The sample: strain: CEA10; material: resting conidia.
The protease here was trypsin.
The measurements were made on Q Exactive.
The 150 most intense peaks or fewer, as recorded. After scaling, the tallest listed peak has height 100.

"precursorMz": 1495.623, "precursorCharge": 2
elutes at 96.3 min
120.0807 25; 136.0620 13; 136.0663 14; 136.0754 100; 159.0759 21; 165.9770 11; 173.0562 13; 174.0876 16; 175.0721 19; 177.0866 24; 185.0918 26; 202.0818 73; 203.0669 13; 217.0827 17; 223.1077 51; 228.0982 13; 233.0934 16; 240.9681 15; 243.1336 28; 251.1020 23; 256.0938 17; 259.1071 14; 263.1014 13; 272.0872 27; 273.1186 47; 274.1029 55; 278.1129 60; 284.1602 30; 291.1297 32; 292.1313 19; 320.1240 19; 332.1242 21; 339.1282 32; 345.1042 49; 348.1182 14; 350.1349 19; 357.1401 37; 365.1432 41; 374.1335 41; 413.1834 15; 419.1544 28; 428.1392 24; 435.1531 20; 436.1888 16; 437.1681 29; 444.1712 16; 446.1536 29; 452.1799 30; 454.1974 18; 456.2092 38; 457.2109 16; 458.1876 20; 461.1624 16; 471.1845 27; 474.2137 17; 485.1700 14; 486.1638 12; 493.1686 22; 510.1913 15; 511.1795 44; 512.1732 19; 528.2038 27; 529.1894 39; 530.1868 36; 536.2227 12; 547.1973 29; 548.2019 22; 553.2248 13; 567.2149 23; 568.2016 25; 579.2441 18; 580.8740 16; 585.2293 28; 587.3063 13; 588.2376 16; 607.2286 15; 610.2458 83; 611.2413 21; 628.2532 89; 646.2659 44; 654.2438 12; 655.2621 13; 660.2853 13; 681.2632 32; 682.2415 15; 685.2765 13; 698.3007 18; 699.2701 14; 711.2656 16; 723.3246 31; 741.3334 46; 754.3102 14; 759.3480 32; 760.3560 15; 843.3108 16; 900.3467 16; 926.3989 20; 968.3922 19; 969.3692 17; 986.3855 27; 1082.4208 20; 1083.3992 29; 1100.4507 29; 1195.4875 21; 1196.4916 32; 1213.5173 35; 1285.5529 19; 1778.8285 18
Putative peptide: GDGDTTVIGGPSGNDGGNSAEIEFDSSYNSA (90%)
Elemental formula: C121H180N34O55
Calculated monoisotopic mass: 2989.2333 Da
Intensity explained: 41%
From protein: GPI anchored protein, putative (AFUA_4G09600, Q4WPK6)
Protein positions: 210-240
What each peak is:
ion	m/z
Imm-F	120.0807
Imm-Y	136.0754
y2-H2O	159.0759
b2	173.0562
y2	177.0866
a3	202.0818
y3-H2O	273.1186
y3-NH3	274.1029
y3	291.1297
internal FDS-H2O	332.1242
b4	345.1042
internal FDS	350.1349
internal SYN	365.1432
b5-H2O	428.1392
y4-H2O	436.1888
y4-NH3	437.1681
b5	446.1536
internal SSYN	452.1799
y4	454.1974
internal PSGND	471.1845
internal PSGNDG	528.2038
b6-H2O	529.1894
b6	547.1973
b6 13C	548.2019
y6-H2O	610.2458
y6-NH3	611.2413
y6	628.2532
b7	646.2659
b8-H2O	741.3334
b8	759.3480
b8 13C	760.3560